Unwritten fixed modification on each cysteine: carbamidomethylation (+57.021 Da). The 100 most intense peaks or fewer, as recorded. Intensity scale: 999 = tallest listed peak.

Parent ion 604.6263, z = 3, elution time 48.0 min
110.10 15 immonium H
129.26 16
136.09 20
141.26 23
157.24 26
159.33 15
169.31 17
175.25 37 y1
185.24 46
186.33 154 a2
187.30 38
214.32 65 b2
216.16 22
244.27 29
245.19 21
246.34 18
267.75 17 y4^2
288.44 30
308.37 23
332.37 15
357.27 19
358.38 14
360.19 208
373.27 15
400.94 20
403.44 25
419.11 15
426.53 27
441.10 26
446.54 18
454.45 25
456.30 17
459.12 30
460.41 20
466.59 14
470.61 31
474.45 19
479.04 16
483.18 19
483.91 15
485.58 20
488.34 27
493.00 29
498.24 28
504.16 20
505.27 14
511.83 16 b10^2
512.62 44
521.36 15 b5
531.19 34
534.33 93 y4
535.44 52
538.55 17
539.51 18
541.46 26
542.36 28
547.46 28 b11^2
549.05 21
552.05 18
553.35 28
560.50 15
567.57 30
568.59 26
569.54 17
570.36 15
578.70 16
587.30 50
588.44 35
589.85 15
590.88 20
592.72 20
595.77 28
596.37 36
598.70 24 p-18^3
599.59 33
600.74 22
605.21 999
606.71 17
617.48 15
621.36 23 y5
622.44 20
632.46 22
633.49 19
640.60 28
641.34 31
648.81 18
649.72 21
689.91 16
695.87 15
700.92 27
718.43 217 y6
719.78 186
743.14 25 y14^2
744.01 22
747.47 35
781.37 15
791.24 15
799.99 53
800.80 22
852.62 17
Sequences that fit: {"NVLGHMQQGGAPSPFDR via the M+1 peak": 0.75, "NVLGHMQ(+0.98)QGGAPSPFDR": 0.10, "other": 0.15}
Either deamidation, or the instrument picked a heavier isotope.
Measured neutral mass: 1810.857 Da (M+1 peak)

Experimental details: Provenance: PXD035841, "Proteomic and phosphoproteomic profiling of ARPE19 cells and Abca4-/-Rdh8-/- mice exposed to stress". Species listed for the study: Homo sapiens and Mus musculus. Sample conditions: genotype: Abca4-/-Rdh8-/- double knockout; material: retina. Enzyme used for proteolysis: trypsin. Instrument used: Orbitrap Fusion Lumos. Fragmentation used: HCD. MS2 resolution: low (0.5 m/z tolerance).